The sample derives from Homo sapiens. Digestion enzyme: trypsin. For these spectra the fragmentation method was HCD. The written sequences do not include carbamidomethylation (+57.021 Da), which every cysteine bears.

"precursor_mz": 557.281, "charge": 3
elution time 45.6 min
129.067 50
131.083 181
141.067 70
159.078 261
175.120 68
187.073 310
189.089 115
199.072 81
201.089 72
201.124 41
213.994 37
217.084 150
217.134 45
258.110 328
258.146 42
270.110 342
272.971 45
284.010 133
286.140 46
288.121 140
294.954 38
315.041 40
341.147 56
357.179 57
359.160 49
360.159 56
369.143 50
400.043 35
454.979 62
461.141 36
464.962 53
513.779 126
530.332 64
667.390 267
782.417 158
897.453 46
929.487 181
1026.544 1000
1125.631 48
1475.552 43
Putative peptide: ASEAGEVPFN(deam)HEILR
Probability: 0.99
PTMs: deamidation on N10; Molecular formula: C73H112N20O25; Calculated monoisotopic mass: 1668.8107 Da; From protein: COP9 signalosome complex subunit 6 (COPS6, Q7L5N1); Taxon: Homo sapiens; Neutral mass: 1668.821 Da; Residues whose order the peaks leave open: A1-S2, G5-E6, E12-L14
Labelled peaks: 1026.544 = y8, 270.110 = b3-H2O, 258.110 = int(EAG), 187.073 = int(GE), 667.390 = y5, 159.078 = b2, 929.487 = y7, 131.083 = a2, 782.417 = y6, 217.084 = int(SE), 288.121 = b3, 513.779 = y8++, 189.089 = int(SE-CO), 199.072 = int(SE-H2O), 201.089 = int(EA), 141.067 = b2-H2O, 175.120 = y1, 530.332 = y4, 357.179 = int(AGEV), 341.147 = b4-H2O, 360.159 = int(PFN(deam)), 129.067 = int(AG), 359.160 = b4, 1125.631 = y9, 286.140 = int(GEV)